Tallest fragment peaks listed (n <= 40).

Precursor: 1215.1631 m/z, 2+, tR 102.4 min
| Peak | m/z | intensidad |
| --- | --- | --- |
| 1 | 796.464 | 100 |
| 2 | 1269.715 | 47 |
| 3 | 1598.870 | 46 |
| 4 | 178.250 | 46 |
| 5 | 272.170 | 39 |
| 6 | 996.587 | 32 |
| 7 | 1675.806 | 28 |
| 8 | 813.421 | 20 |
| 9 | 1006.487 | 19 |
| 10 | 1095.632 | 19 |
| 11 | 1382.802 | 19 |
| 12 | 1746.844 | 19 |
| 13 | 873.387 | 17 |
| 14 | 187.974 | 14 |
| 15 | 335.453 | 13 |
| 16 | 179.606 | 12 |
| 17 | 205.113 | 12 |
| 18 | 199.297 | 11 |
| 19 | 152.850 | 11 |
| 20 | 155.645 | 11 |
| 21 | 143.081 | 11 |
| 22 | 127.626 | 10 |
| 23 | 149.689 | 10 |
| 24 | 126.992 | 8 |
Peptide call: IVTSETTVTDISSVSIPSNLIPR (fairly high, 90%)
Precursor error: +2.3 ppm | Cleavages seen: 6 of 22 | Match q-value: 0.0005 | Stretches of unproven order: I1-V8, T9-D10, S12-V14, S15-I16, P17-I21, P22-R23
Peak labels:
- y2, 272.170
- y7, 796.464
- b8-H2O, 813.421
- y9, 996.587
- y12, 1269.715
- y13, 1382.802
- y15, 1598.870

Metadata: Experimental condition: organism: Saccharomyces cerevisiae. The sample was digested using trypsin. Fragmentation technique: HCD.